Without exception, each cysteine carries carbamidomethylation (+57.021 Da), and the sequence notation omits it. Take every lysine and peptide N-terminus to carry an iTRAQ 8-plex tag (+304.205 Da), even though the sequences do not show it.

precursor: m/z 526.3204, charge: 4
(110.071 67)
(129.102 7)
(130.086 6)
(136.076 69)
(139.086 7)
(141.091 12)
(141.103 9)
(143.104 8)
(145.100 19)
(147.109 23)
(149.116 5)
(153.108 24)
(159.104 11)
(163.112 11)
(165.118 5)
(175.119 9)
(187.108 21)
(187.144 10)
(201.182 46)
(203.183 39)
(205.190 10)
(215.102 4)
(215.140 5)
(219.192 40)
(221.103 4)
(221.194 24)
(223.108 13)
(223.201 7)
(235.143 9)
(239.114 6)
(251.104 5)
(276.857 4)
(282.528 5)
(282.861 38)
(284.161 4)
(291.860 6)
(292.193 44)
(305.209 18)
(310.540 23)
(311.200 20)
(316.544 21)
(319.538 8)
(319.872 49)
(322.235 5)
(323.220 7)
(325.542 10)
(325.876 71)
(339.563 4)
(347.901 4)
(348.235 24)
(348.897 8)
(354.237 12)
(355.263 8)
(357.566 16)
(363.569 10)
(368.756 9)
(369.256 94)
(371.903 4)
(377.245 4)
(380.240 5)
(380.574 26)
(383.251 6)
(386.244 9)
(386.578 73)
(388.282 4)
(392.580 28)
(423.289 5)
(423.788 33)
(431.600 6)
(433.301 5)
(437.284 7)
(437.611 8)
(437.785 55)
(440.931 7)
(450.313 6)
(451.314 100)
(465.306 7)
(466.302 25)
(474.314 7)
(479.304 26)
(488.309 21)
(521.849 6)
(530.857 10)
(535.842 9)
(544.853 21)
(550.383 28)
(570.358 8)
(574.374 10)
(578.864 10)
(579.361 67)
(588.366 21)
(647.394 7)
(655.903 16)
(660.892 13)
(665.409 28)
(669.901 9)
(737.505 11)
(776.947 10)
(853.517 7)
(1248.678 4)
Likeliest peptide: KHTLSYVDVK [firm, 99%]
Calculated mass: 2101.2664 Da; Precursor mass error: -6.6 ppm; Residues the ladder does not order: none
Fragment ions: imm H 110.07, imm Y 136.08, int. VD-CO 187.11, int. VD 215.10, int. HT-H2O 221.10, int. HT 239.11, b(2)+++ 292.19, tag ion 305.21, b(3)+++ 325.88, b(4)+++ 363.57, b(1)++ 369.26, b(5)+++ 392.58, y(1)-H2O 433.30, b(2)++ 437.79, y(1) 451.31, b(3)-H2O++ 479.30, b(3)++ 488.31, b(4)-H2O++ 535.84, b(4)++ 544.85, y(2) 550.38, b(5)-H2O++ 579.36, b(5)++ 588.37, y(3)-H2O 647.39, b(6)-H2O++ 660.89, y(3) 665.41, b(6)++ 669.90, b(1) 737.51, b(8)++ 776.95

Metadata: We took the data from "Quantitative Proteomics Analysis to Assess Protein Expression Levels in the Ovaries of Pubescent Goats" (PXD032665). The sample material stems from Capra hircus. Experimental condition: strain: Anhui white goat; material: ovary; itraq mix: prepubertal and pubertal ovaries. The proteins underwent trypsin digestion. Acquisition instrument: Q Exactive HF.